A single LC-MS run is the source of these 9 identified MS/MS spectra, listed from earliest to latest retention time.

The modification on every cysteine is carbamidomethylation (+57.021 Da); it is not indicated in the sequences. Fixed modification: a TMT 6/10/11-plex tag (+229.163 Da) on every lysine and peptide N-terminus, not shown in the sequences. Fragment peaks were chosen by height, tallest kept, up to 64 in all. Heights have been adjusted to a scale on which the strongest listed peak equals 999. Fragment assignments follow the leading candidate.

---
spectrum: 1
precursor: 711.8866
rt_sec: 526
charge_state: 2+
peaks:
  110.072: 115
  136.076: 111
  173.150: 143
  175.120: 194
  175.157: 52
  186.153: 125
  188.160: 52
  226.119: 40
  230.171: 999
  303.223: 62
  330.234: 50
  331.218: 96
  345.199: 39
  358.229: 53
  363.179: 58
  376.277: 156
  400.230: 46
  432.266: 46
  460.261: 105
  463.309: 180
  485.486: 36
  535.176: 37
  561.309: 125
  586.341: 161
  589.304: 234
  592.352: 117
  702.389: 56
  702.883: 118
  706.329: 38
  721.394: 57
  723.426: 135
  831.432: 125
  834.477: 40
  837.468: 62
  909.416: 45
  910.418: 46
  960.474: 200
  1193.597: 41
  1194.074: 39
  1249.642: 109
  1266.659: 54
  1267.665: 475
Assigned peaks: 376.277 y1, 463.309 y2, 592.352 y3, 721.394 y4, 834.477 y5, 331.218 b1, 460.261 b2, 589.304 b3, 702.389 b4, 831.432 b5, 960.474 b6, 303.223 a1, 432.266 a2, 561.309 a3, 702.883 p-H2O++, 230.171 whole tag
Peptide call: TEELEESK
How sure: very strong, 99%

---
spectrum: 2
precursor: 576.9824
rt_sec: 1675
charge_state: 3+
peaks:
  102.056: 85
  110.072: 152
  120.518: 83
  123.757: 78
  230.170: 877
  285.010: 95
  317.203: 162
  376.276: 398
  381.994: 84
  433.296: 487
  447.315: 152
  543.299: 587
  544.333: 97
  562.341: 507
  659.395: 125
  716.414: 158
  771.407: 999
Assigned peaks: 376.276 y1, 433.296 y2, 562.341 y3, 659.395 y4, 716.414 y5, 317.203 b1, 543.299 b3, 771.407 b5, 544.333 y3-H2O, 102.056 immonium E, 230.170 whole tag
Peptide call: SPEIDIEGPEGK
How sure: very strong, 99%

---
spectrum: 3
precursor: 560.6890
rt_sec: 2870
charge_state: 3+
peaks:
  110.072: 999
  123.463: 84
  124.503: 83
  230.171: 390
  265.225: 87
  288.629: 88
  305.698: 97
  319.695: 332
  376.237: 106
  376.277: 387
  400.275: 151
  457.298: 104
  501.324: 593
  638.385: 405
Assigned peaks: 376.277 y1, 400.275 b2, 501.324 b3, 638.385 b4, 319.695 b4++, 376.237 b5++, 110.072 immonium H, 230.171 whole tag
Peptide call: GITHILNAAAIK
How sure: strong, 90%

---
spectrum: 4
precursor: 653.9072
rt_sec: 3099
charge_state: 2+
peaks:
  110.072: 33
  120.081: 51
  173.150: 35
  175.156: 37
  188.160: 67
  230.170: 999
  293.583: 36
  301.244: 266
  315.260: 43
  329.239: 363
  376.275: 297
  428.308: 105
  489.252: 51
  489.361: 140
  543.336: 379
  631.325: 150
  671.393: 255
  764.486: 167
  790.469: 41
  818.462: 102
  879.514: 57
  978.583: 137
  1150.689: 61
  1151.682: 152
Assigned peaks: 376.275 y1, 489.361 y2, 764.486 y4, 879.514 y5, 978.583 y6, 329.239 b1, 428.308 b2, 543.336 b3, 671.393 b4, 818.462 b5, 301.244 a1, 790.469 a5, 120.081 immonium F, 230.170 whole tag
Peptide call: VVDQFLK
How sure: very strong, 99%

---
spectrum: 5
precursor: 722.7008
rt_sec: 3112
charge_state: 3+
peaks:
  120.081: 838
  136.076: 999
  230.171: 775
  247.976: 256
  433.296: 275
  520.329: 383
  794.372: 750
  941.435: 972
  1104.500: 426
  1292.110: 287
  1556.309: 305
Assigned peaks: 433.296 y2, 520.329 y3, 794.372 b5, 941.435 b6, 1104.500 b7, 120.081 immonium F, 136.076 immonium Y, 230.171 whole tag
Peptide call: YCPSGFYIASGDVSGK
How sure: strong, 90%

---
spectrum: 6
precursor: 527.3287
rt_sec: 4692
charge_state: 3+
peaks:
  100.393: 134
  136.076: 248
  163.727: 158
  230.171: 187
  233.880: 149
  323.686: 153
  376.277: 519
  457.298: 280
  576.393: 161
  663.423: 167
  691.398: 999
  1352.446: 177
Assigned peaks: 376.277 y1, 576.393 y3, 663.423 y4, 457.298 b2, 691.398 b4, 136.076 immonium Y, 230.171 whole tag
Peptide call: VQAYIISSLK
How sure: very strong, 99%

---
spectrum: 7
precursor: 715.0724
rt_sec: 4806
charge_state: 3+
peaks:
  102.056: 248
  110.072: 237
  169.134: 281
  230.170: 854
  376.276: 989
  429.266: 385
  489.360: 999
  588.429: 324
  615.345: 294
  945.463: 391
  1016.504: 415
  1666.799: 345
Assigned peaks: 376.276 y1, 489.360 y2, 588.429 y3, 429.266 b3, 615.345 b4, 945.463 b7, 1016.504 b8, 102.056 immonium E, 230.170 whole tag
Peptide call: AGAWSNEAPVTLEVLK
How sure: strong, 90%

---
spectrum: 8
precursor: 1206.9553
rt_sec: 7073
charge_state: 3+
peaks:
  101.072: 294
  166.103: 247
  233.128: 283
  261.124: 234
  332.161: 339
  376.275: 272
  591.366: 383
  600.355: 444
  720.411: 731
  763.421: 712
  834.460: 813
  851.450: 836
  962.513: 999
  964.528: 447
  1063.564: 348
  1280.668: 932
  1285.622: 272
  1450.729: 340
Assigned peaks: 376.275 y1, 591.366 y3, 720.411 y4, 851.450 y5, 964.528 y6, 1280.668 y9, 600.355 b3, 763.421 b4, 834.460 b5, 962.513 b6, 1063.564 b7, 1450.729 b11, 233.128 internal PY-CO, 261.124 internal PY, 332.161 internal PYA, 101.072 immonium Q
Peptide call: LQEYAQTTSQALTPYAETISTQLMENTK
How sure: strong, 90%

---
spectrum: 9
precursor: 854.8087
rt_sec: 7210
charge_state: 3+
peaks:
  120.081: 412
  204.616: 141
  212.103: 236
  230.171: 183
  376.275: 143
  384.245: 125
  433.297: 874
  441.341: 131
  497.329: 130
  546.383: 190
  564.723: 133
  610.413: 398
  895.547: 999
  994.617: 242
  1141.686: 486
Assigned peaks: 376.275 y1, 433.297 y2, 546.383 y3, 384.245 b2, 497.329 b3, 610.413 b4, 895.547 b7, 994.617 b8, 1141.686 b9, 212.103 internal PN, 120.081 immonium F, 230.171 whole tag
Peptide call: PGILLGDVFPNFEADTTIGK
How sure: strong, 90%

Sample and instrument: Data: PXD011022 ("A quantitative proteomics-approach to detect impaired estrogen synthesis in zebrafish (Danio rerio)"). Taxonomy: Danio rerio. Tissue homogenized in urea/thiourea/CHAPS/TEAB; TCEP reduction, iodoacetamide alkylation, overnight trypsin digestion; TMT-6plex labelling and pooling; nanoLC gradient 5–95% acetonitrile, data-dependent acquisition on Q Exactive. The sample: material: testis; time: 21 days exposure. Protein digestion was performed with trypsin. Instrument: Q Exactive.